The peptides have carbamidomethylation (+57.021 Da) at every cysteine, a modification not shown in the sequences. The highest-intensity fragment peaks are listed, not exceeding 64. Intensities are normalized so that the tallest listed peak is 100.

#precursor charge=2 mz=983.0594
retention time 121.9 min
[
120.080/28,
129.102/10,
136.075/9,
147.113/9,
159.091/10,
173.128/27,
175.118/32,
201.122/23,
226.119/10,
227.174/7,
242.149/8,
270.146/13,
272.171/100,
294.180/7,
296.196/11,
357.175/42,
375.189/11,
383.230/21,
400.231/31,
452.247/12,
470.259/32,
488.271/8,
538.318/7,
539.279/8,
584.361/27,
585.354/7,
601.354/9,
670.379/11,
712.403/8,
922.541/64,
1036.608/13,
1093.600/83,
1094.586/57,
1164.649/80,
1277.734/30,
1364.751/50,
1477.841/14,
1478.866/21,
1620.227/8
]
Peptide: SSLSLLSLAGNPLQALQPR [0.99]
Chemical formula: C86H149N25O27
Theoretical neutral mass: 1964.1055 Da
Share of listed intensity explained: 76%
Bonds covered: 13 of 18
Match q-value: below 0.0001
Precursor neutral mass: 1964.104 Da
Peak identities:
[
120.080/28 [n/a],
129.102/10 [n/a],
136.075/9 [n/a],
147.113/9 [n/a],
159.091/10 [n/a],
173.128/27 [internal SL-CO],
175.118/32 [y1+],
201.122/23 [internal SL],
226.119/10 [internal QP],
227.174/7 [internal LL],
242.149/8 [internal LQ],
270.146/13 [b3-H2O+],
272.171/100 [y2+],
294.180/7 [n/a],
296.196/11 [n/a],
357.175/42 [b4-H2O+],
375.189/11 [b4+],
383.230/21 [n/a],
400.231/31 [y3+],
452.247/12 [n/a],
470.259/32 [b5-H2O+],
488.271/8 [b5+],
538.318/7 [n/a],
539.279/8 [n/a],
584.361/27 [y5+],
585.354/7 [n/a],
601.354/9 [b6+],
670.379/11 [b7-H2O+],
712.403/8 [y6+],
922.541/64 [y8+],
1036.608/13 [y9+],
1093.600/83 [y10+],
1094.586/57 [n/a],
1164.649/80 [y11+],
1277.734/30 [y12+],
1364.751/50 [y13+],
1477.841/14 [y14+],
1478.866/21 [n/a],
1620.227/8 [n/a]
]

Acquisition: The sample was sourced from Rattus norvegicus. Proteolytic enzyme: trypsin. Mass spectrometer: Q Exactive.